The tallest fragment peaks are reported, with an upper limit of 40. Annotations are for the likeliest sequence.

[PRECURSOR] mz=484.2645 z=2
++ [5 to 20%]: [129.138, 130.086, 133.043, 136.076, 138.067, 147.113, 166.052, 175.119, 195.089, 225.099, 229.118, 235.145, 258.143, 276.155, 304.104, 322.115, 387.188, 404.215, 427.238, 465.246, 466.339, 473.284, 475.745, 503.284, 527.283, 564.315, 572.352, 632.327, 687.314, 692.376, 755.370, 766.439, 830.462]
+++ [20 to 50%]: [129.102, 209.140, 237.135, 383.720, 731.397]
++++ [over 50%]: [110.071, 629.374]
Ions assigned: 147.113 y1+ +K | 276.155 y2+ +E | 404.215 y3+ +Q | 503.284 y4+ +V | 632.327 y5+ +E | 731.397 y6+ +V | 830.462 y7+ +V | 237.135 b2+ +HV | 465.246 b4+ +VE | 564.315 b5+ +V | 692.376 b6+ +Q | 129.102 y1-H2O+ | 130.086 y1-NH3+ | 258.143 y2-H2O+ | 387.188 y3-NH3+ | 209.140 a2+ | 229.118 internal-VE | 110.071 immonium H
Peptide call: HVVEVQEK
Probability correct: 99%
Other candidates: none close
Modified residues: none; Chemical formula: C42H70N12O14; Theoretical neutral mass: 966.5134 Da; Precursor error: +1.0 ppm; Bond coverage: 7 of 7; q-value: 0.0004; Protein match: F-actin-capping protein subunit beta (capzb, A0A8M3AUB3); Residues: 152-159; Protein's organism: Danio rerio; Precursor neutral mass: 966.514 Da; Specificity: one end was not made by the enzyme

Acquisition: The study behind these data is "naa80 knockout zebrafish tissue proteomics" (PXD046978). In terms of species, the sample is from Danio rerio. Recorded for this sample: material: gut; genotype: wild type. enzyme=trypsin. For these measurements the instrument was Orbitrap Exploris 480 and fragmentation was done by HCD.